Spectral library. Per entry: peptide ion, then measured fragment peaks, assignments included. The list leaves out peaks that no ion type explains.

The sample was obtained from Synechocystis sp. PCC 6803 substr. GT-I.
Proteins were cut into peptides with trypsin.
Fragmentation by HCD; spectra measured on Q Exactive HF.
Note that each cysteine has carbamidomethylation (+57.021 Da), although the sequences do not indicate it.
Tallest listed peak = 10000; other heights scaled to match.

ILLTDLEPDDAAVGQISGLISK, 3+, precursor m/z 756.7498
902.531	10000 y9+
604.367	4863 y6+
798.461	3235 b7+
1001.599	3167 y10+
328.114	3032 int(PDD)
717.451	2996 y7+
227.176	2881 b2+
234.145	2629 y2+
199.181	1951 a2+
1125.568	1763 b10+
1267.644	1547 b12+
517.335	1486 y5+
845.509	1479 y8+
347.229	1471 y3+
399.151	1234 int(PDDA)
470.188	1229 int(PDDAA)
1196.607	1205 b11+
1072.637	1005 y11+
556.333	941 b5+
885.507	896 y9-NH3+
186.087	864 int(GQ)
780.450	774 b7-H2O+
258.145	753 int(ISG)
569.255	747 int(PDDAAV)
669.421	743 b6+
1470.784	718 y15+
443.252	713 y9-NH3++
828.483	672 y8-NH3+
371.229	666 int(ISGL)
330.166	645 int(LTD)
285.156	609 int(VGQ)
459.208	562 int(TDLE)
1249.634	540 b12-H2O+
340.259	529 b3+
213.087	521 int(PD)
414.252	485 y8-H2O++
735.896	483 y15++
215.139	410 int(LT)
157.098	385 int(VG)
538.327	384 b5-H2O+
460.313	374 y4+
201.123	364 int(IS)
171.113	353 int(AV)
770.466	351 a7+
197.129	349 int(LT-H2O)
Match confidence: 99%

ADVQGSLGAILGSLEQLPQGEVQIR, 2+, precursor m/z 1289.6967
926.506	10000 y8+
1553.829	5806 y14+
1666.914	4807 y15+
1908.057	2522 y18+
1296.692	2072 y11+
1039.590	2061 y9+
1779.997	1881 y16+
799.394	1799 b9+
1496.808	1300 y13+
1167.649	1285 y10+
912.478	1232 b10+
1409.775	1075 y12+
701.394	950 y6+
1851.035	950 y17+
653.326	887 b7-H2O+
781.383	842 b9-H2O+
416.261	798 y3+
515.329	656 y4+
728.355	605 b8+
894.468	602 b10-H2O+
1025.563	505 b11+
1652.897	488 b17+
2021.134	463 y19+
671.335	460 b7+
288.203	434 y2+
909.483	414 y8-NH3+
1536.814	380 y14-NH3+
2165.198	375 y21+
228.135	374 int(VQ)
386.204	338 a4+
558.250	332 b6+
540.241	331 b6-H2O+
1150.628	312 y10-NH3+
1007.550	306 b11-H2O+
471.220	304 b5+
710.346	295 b8-H2O+
286.139	292 b3+
825.449	283 y15-NH3++
1649.895	272 y15-NH3+
414.198	266 b4+
1535.812	259 y14-H2O+
1151.611	248 b13-H2O+
Match confidence: 99%